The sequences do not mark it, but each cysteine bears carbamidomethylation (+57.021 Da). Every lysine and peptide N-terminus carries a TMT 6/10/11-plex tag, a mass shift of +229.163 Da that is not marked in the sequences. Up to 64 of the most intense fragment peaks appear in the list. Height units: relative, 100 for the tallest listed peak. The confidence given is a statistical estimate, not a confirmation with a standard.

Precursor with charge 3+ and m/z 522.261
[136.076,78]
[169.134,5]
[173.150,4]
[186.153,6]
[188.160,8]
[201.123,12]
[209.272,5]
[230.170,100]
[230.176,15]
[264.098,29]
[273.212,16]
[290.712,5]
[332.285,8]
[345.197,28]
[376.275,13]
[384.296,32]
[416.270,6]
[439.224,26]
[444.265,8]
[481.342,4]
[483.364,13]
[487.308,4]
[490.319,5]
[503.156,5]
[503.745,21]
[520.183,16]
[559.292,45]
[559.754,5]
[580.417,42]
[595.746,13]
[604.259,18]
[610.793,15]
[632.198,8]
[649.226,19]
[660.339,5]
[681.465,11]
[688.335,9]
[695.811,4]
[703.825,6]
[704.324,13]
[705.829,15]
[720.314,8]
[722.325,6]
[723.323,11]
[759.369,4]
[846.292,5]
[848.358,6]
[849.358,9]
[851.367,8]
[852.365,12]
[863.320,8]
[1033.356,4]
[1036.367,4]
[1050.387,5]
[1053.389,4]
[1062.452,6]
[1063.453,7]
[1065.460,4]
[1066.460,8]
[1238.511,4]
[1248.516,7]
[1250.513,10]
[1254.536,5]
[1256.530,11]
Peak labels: none made
Candidate peptides: no confident match
Measured neutral mass: 1563.761 Da

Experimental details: The sample derives from Homo sapiens. Proteins were cut into peptides with trypsin. Run on Q Exactive HF, fragmented with HCD.